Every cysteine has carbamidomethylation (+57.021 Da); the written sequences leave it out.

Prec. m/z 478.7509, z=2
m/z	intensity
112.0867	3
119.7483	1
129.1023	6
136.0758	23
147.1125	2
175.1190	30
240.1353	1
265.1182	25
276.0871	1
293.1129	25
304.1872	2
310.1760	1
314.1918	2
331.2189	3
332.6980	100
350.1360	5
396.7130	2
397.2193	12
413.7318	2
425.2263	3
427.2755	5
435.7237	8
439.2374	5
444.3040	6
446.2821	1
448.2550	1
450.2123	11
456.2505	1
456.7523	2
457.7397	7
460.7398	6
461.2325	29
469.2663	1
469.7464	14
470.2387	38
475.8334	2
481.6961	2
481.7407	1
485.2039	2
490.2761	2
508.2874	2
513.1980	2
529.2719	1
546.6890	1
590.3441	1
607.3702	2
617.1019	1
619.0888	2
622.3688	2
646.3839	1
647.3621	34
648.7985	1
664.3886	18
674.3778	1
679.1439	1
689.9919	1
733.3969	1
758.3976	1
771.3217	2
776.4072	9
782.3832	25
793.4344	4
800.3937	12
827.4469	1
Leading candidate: YEGYLRR
Posterior probability: 0.99
Molecular formula: C43H65N13O12
Monoisotopic mass: 955.4876 Da
Error: -0.3 ppm
Cleavages seen: 6 of 6
Measured neutral mass: 955.487 Da
Residues the ladder does not order: none
Fragment annotation:
112.0867,imm R-NH3
136.0758,imm Y
175.1190,y1
265.1182,a2
293.1129,b2
304.1872,y4++
314.1918,y2-NH3
331.2189,y2
332.6980,y5++
350.1360,b3
397.2193,y6++
427.2755,y3-NH3
444.3040,y3
469.7464,precursor-H2O++
470.2387,precursor-NH3++
485.2039,a4
490.2761,int(GYLR)
513.1980,b4
590.3441,y4-NH3
607.3702,y4
647.3621,y5-NH3
664.3886,y5
776.4072,y6-NH3
782.3832,b6
793.4344,y6

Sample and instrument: Conditions of this sample: run type: standard. These are HCD spectra. Source: synthetic peptides.